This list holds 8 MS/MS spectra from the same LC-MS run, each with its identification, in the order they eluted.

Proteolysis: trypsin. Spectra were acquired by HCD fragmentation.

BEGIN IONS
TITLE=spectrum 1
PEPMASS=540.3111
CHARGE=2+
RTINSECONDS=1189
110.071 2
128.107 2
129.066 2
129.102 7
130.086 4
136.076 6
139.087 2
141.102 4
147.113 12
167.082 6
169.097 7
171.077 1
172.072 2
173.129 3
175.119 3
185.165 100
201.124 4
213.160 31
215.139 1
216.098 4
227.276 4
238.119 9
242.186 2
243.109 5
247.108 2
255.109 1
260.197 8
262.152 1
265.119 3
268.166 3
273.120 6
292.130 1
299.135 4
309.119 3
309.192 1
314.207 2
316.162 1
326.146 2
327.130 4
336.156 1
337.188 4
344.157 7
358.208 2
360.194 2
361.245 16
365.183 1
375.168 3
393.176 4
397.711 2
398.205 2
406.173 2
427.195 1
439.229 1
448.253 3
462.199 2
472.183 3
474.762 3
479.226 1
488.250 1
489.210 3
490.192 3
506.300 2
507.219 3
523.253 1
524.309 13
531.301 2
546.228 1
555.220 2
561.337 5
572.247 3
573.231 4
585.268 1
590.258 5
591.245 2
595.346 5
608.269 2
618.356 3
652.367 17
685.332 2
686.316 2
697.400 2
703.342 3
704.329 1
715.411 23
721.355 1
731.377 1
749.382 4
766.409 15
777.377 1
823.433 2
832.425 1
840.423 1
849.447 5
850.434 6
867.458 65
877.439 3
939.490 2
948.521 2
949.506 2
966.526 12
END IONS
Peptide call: IVTNGAYTLK 99%
Chemical formula: C49H82N12O15
Theoretical neutral mass: 1078.6023 Da
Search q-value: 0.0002
Precursor neutral mass: 1078.608 Da
Peptide ends: one end was not made by the enzyme
Assignments:
mz,ion
185.165,a2
867.458,y8
213.160,b2
652.367,y6
361.245,y3
766.409,y7
524.309,y4
147.113,y1
966.526,y9
260.197,y2
129.102,y1-H2O
344.157,internal TNGA
850.434,y8-NH3
273.120,internal TNG
136.076,imm Y
849.447,y8-H2O
595.346,y5
243.109,internal NGA
216.098,internal TN
130.086,y1-NH3
749.382,y7-NH3
201.124,internal VT
393.176,internal GAYT
173.129,internal VT-CO
474.762,y9-H2O(2+)
265.119,internal YT
948.521,y9-H2O
314.207,b3
406.173,internal NGAY
949.506,y9-NH3
506.300,y4-H2O
247.108,internal YT-H2O
129.066,internal GA
172.072,internal NG
531.301,precursor-H2O(2+)
242.186,y2-H2O
292.130,internal GAY
255.109,internal TNG-H2O
336.156,internal AYT
215.139,internal TL

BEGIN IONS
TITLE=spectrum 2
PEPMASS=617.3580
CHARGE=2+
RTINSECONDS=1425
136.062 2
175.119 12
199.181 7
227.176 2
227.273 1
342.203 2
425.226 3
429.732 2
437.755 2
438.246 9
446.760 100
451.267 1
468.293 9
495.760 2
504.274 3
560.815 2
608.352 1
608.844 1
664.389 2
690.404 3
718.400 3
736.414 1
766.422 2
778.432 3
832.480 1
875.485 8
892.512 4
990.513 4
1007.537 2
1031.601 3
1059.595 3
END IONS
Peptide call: IIDPNGRPPVR 99%
Chemical formula: C54H92N18O15
Theoretical neutral mass: 1232.6990 Da
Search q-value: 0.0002
Precursor neutral mass: 1232.701 Da
Peptide ends: one end was not made by the enzyme
Assignments:
mz,ion
446.760,y8(2+)
175.119,y1
438.246,y8-NH3(2+)
468.293,y4
875.485,y8-NH3
199.181,a2
990.513,y9-NH3
892.512,y8
1031.601,a10
778.432,y7-NH3
425.226,internal PNGR
504.274,y9(2+)
1059.595,b10
766.422,b7
227.176,b2
664.389,y6-NH3
342.203,b3
560.815,y10(2+)
1007.537,y9
495.760,y9-NH3(2+)
608.844,precursor-NH3(2+)
608.352,precursor-H2O(2+)
451.267,y4-NH3

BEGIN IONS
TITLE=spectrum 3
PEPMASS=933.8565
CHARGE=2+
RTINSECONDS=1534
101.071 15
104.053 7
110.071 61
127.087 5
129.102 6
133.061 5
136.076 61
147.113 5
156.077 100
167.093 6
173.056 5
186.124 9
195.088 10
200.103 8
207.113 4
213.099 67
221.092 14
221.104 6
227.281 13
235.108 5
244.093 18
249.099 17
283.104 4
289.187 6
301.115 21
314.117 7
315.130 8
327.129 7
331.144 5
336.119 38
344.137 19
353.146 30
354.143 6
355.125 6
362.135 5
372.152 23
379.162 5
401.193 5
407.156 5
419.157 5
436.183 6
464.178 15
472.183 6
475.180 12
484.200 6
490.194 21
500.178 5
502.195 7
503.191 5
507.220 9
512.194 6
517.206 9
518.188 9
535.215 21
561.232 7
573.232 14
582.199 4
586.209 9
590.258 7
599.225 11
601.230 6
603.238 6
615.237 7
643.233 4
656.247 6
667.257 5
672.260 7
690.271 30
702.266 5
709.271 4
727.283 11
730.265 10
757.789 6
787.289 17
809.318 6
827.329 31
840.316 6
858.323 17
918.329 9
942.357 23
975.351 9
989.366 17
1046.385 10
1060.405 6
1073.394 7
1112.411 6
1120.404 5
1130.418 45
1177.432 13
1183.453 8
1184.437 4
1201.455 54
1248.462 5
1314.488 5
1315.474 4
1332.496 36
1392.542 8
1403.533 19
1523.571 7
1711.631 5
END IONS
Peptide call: YGDQAMAGMDHSQMMGH 99%
Chemical formula: C74H111N23O26S4
Theoretical neutral mass: 1865.6953 Da
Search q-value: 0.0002
Precursor neutral mass: 1865.698 Da
Peptide ends: one end was not made by the enzyme
Assignments:
mz,ion
156.077,y1
213.099,y2
136.076,imm Y
110.071,imm H
1201.455,y11
1130.418,y10
336.119,b3
1332.496,y12
827.329,y7
690.271,y6
372.152,internal GDQA
942.357,y8
535.215,b5
301.115,internal GDQ
1403.533,y13
344.137,y3
244.093,internal DQ
101.071,imm Q
464.178,b4
221.092,b2
1177.432,b11
475.180,y4
195.088,y2-H2O
518.188,b5-NH3
586.209,y5-NH3
507.220,a5
517.206,b5-H2O
315.130,internal DQA
200.103,internal QA
1183.453,y11-H2O
1392.542,b13
104.053,imm M
1073.394,y9
1523.571,b14
672.260,y6-H2O
484.200,internal HSQM
603.238,y5
1112.411,y10-H2O
809.318,y7-H2O
601.230,y11(2+)
436.183,a4
757.789,y14-NH3(2+)
331.144,internal QAM
173.056,internal GD
702.266,y13(2+)
1314.488,y12-H2O
1711.631,b16
1315.474,y12-NH3
1184.437,y11-NH3

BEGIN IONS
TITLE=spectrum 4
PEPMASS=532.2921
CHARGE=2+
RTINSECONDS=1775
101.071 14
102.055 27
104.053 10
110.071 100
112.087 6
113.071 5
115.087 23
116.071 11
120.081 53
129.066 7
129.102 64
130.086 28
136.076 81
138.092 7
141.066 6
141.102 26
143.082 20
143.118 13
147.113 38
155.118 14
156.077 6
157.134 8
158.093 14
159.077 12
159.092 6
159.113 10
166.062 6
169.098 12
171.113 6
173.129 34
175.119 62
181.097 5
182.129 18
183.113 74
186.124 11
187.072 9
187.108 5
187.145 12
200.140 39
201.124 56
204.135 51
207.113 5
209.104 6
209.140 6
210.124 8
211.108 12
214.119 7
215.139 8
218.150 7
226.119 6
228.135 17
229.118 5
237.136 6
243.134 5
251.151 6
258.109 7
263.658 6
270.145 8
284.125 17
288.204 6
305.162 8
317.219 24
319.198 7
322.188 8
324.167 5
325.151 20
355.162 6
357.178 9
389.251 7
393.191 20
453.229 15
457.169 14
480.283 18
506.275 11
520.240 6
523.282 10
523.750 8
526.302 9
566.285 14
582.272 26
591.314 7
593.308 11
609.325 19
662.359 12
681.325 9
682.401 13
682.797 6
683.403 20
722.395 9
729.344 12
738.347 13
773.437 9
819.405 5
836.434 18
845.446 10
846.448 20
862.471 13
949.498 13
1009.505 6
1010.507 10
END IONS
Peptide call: QVNLEYLGK 99%
Chemical formula: C48H78N12O15
Theoretical neutral mass: 1062.5710 Da
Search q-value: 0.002
Precursor neutral mass: 1062.570 Da
Peptide ends: one end was not made by the enzyme
Assignments:
mz,ion
136.076,imm Y
129.102,y1-H2O
204.135,y2
200.140,a2
147.113,y1
130.086,y1-NH3
102.055,imm E
317.219,y3
325.151,b3-NH3
609.325,y5
480.283,y4
228.135,b2
101.071,a1
211.108,b2-NH3
186.124,y2-H2O
357.178,internal NLE
210.124,b2-H2O
591.314,y5-H2O
520.240,internal NLEY
324.167,b3-H2O
187.108,y2-NH3

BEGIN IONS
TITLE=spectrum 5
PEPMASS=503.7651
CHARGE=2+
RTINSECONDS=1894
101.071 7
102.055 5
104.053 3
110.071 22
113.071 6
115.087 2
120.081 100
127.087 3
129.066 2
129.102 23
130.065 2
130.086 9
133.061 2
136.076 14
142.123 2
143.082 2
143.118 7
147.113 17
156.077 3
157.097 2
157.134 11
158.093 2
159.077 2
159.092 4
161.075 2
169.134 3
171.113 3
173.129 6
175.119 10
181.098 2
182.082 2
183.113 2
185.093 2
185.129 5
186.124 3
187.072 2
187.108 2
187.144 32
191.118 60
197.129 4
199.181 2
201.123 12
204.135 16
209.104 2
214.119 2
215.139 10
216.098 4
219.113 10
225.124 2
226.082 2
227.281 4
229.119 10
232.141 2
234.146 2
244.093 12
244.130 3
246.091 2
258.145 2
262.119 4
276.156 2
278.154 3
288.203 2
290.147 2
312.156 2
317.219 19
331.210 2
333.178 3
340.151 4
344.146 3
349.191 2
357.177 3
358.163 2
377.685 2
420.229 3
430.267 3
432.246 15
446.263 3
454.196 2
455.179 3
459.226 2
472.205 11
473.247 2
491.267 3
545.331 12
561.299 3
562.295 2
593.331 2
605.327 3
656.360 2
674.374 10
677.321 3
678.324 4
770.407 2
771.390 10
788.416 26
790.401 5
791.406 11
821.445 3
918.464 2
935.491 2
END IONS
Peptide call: AFNELDLGK 99%
Chemical formula: C45H71N11O15
Theoretical neutral mass: 1005.5131 Da
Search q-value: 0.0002
Precursor neutral mass: 1005.516 Da
Peptide ends: one end was not made by the enzyme
Assignments:
mz,ion
120.081,imm F
191.118,a2
788.416,y7
129.102,y1-H2O
317.219,y3
147.113,y1
204.135,y2
432.246,y4
201.123,internal LD-CO
545.331,y5
244.093,internal NE
472.205,internal NELD
674.374,y6
229.119,internal LD
771.390,y7-NH3
219.113,b2
130.086,y1-NH3
143.118,internal LG-CO
102.055,imm E
340.151,internal ELD-H2O
216.098,internal NE-CO
262.119,internal FN
186.124,y2-H2O
171.113,internal LG
357.177,internal NEL
226.082,internal NE-H2O
656.360,y6-H2O
358.163,internal ELD
918.464,y8-NH3
187.108,y2-NH3
770.407,y7-H2O
935.491,y8

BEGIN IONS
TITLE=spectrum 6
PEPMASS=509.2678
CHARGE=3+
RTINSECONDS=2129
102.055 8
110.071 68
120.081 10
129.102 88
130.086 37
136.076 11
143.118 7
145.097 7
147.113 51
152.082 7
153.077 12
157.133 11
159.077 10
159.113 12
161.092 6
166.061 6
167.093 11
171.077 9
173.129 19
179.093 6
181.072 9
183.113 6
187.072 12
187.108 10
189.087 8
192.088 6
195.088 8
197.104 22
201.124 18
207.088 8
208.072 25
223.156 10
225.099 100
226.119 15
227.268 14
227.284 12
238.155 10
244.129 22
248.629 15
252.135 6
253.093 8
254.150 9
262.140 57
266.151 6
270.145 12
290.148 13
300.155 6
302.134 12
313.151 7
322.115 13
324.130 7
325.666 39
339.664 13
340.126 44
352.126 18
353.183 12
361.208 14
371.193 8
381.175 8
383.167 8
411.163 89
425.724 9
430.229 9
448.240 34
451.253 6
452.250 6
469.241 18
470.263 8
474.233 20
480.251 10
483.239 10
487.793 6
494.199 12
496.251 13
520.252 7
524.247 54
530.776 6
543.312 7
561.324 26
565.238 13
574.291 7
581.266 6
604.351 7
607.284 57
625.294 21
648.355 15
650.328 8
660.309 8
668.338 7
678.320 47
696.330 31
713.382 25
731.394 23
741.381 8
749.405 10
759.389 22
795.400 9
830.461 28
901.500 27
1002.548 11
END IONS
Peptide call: SHDALTAVT[-18.0106]SLSVDK 90%
Chemical formula: C65H108N18O24
Theoretical neutral mass: 1524.7784 Da
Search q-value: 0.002
Precursor neutral mass: 1524.782 Da
Assignments:
mz,ion
225.099,b2
411.163,b4
129.102,y1-H2O
110.071,imm H
262.140,y2
607.284,b6-H2O
524.247,b5
147.113,y1
678.320,b7-H2O
340.126,b3
130.086,y1-NH3
448.240,y4
696.330,b7
830.461,y8
901.500,y9
561.324,y5
713.382,y7-H2O
731.394,y7
244.129,y2-H2O
197.104,a2
625.294,b6
474.233,b10-H2O(2+)
173.129,internal SL-CO
201.124,internal SL
648.355,y6
361.208,y3
496.251,a5
322.115,b3-H2O
339.664,b7-H2O(2+)
187.072,internal DA
302.134,internal SVD
159.113,internal SV-CO
270.145,internal VT[-18.0106]S
1002.548,y10
483.239,b10(2+)
159.077,internal DA-CO
187.108,internal SV
254.150,internal AVT[-18.0106]
171.077,internal T[-18.0106]S
795.400,b8
430.229,y4-H2O
371.193,internal T[-18.0106]SLS
207.088,b2-H2O
383.167,a4
253.093,internal HD
574.291,b12-H2O(2+)
668.338,a7
313.151,b6(2+)
324.130,internal HDA
543.312,y5-H2O
252.135,internal VT[-18.0106]S-H2O
451.253,y9(2+)
183.113,internal VT[-18.0106]
300.155,internal DAL
530.776,b11-H2O(2+)

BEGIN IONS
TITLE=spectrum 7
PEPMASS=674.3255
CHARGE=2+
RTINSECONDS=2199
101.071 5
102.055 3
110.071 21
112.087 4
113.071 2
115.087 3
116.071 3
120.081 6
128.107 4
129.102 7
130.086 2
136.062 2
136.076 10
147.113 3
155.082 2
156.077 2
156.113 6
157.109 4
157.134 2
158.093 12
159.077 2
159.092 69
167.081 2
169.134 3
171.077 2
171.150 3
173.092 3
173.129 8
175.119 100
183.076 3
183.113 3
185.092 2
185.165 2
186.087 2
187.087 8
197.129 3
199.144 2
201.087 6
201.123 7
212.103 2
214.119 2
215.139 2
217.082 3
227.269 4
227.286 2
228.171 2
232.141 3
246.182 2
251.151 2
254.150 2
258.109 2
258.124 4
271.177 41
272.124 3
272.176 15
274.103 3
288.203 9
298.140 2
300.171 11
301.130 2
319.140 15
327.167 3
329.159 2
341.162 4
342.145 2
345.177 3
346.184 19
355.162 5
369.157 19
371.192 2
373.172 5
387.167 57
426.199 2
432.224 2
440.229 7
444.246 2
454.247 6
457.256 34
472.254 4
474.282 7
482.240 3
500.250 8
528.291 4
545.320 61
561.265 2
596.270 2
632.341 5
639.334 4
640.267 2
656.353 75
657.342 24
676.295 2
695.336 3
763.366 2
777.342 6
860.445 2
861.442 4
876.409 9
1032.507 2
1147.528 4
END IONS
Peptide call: VTDGVVTDEIHY 90%
Chemical formula: C59H90N14O22
Theoretical neutral mass: 1346.6354 Da
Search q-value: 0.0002
Precursor neutral mass: 1346.636 Da
Peptide ends: one end was not made by the enzyme
Assignments:
mz,ion
110.071,imm H
319.140,y2
136.076,imm Y
876.409,y7
173.129,a2
201.123,b2
777.342,y6
373.172,b4
355.162,b4-H2O
1147.528,y10
102.055,imm E
183.113,b2-H2O
345.177,a4
1032.507,y9
432.224,y3
676.295,y5
301.130,y2-H2O
298.140,b3-H2O
561.265,y4

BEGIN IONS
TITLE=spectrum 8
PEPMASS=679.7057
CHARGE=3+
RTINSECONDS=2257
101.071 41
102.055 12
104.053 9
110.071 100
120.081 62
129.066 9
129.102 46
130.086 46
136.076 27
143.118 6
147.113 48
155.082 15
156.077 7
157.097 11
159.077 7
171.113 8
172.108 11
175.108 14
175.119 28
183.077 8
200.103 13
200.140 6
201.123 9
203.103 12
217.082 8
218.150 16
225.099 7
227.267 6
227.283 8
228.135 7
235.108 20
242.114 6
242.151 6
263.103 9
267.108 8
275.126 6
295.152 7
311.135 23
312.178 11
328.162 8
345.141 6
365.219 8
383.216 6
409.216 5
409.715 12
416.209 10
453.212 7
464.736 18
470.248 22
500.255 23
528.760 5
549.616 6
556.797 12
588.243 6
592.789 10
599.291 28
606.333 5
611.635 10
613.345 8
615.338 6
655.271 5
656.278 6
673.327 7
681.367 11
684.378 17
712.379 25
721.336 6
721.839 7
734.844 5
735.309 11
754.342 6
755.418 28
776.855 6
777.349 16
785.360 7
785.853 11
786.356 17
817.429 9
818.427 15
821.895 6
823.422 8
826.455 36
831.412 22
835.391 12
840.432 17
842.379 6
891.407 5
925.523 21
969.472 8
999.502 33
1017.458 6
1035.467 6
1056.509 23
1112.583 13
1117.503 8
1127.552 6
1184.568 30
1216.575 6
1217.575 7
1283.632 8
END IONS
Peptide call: HHVQITDPAIVAAATLSHR 99%
Chemical formula: C89H145N29O26
Theoretical neutral mass: 2036.0916 Da
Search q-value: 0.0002
Precursor neutral mass: 2036.095 Da
Peptide ends: one end was not made by the enzyme
Assignments:
mz,ion
110.071,imm H
101.071,imm Q
826.455,y8
999.502,b9
175.119,y1
755.418,y7
500.255,b9(2+)
831.412,b7
925.523,y9
464.736,b8(2+)
684.378,y6
1112.583,b10
556.797,b10(2+)
312.178,y2
416.209,b7(2+)
613.345,y5
295.152,y2-NH3
242.151,internal VAA
275.126,b2
615.338,b5
606.333,b11(2+)